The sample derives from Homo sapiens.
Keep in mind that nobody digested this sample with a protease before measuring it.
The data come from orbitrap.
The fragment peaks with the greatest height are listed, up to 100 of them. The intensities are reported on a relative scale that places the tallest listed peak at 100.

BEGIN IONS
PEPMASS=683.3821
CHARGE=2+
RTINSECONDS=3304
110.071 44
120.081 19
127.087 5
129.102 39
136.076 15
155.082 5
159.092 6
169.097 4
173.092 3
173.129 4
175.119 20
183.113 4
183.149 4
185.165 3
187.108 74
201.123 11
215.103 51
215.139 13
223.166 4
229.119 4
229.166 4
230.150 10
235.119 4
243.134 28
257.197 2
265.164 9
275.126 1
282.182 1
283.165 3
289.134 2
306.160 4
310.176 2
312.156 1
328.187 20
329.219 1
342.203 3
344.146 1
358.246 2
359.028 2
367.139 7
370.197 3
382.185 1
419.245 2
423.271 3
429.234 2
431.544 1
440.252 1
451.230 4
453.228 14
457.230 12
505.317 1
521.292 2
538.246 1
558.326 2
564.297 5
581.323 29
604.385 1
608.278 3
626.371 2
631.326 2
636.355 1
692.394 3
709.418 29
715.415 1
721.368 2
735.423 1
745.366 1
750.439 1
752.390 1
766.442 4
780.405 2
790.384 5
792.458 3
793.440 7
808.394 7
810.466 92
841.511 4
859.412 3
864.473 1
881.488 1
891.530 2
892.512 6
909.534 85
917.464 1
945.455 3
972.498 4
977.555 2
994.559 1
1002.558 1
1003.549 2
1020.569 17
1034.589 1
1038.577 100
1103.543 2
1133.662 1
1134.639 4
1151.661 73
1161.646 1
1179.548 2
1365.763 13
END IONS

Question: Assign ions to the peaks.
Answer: 120.08 = imm F, 173.13 = VT-CO internal, 175.12 = y1+, 183.11 = VT-H2O internal, 187.11 = a2+, 201.12 = VT internal, 215.10 = b2+, 215.14 = LE-CO internal, 229.12 = EV internal, 230.15 = TK internal, 243.13 = LE internal, 257.20 = KK internal, 289.13 = y2-NH3+, 306.16 = y2+, 310.18 = b3-H2O+, 328.19 = b3+, 329.22 = VTK internal, 342.20 = VLE internal, 358.25 = TKK internal, 429.23 = a4+, 453.23 = y3+, 457.23 = b4+, 505.32 = TKKF internal, 564.30 = y4-NH3+, 581.32 = y4+, 692.39 = y5-NH3+, 709.42 = y5+, 792.46 = y6-H2O+, 793.44 = y6-NH3+, 810.47 = y6+, 891.53 = y7-H2O+, 892.51 = y7-NH3+, 909.53 = y7+, 1020.57 = y8-H2O+, 1038.58 = y8+, 1134.64 = y9-NH3+, 1151.66 = y9+, 1365.76 = parent+

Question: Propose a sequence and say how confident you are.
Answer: DVLEVTKKFMR, 99%

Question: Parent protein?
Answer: Eukaryotic initiation factor 4A-I (EIF4A1, P60842), residues 219 to 229; it is shared, with other genes numbering 1.